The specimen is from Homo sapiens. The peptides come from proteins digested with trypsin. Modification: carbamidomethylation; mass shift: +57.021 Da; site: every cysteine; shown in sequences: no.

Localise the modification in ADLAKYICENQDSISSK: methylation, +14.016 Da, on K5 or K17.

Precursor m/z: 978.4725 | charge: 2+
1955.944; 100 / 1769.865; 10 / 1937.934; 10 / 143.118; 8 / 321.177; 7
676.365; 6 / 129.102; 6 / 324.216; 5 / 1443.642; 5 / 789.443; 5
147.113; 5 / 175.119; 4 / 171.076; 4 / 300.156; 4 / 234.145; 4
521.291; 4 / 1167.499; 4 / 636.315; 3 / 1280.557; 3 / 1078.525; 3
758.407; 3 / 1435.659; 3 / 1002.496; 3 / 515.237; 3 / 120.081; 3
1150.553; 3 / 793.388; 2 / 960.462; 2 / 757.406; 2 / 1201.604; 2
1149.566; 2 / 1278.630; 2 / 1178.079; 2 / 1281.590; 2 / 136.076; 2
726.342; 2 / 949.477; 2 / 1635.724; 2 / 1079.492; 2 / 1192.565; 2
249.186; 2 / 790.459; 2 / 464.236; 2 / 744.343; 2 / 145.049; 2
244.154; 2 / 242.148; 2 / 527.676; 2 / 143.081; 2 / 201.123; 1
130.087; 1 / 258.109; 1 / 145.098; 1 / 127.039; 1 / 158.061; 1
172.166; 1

The ion evidence from y3 at 321.177, b6 at 676.365 and y12 at 1443.642 matches a modified K5 and not a modification on K17. site: K5 | peptide: ADLAK(me)YICENQDSISSK.

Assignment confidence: good, 90%
Explained peaks: y1 +K 147.113 | y2 +S 234.145 | y3 +S 321.177 | y5 +SI 521.291 | y6 +D 636.315 | y10 1167.499 | y11 +I 1280.557 | y12 +Y 1443.642 | y13++ +K(me) 793.388 | y15 +LA 1769.865 | b3 +ADL 300.156 | b6 +AK(me)Y 676.365 | b7 +I 789.443 | b8 +C 949.477 | b9 +E 1078.525 | b10 +N 1192.565 | b12 +QD 1435.659 | y1-H2O 129.102 | y1-NH3 130.087 | prec 1955.944 | Y immonium 136.076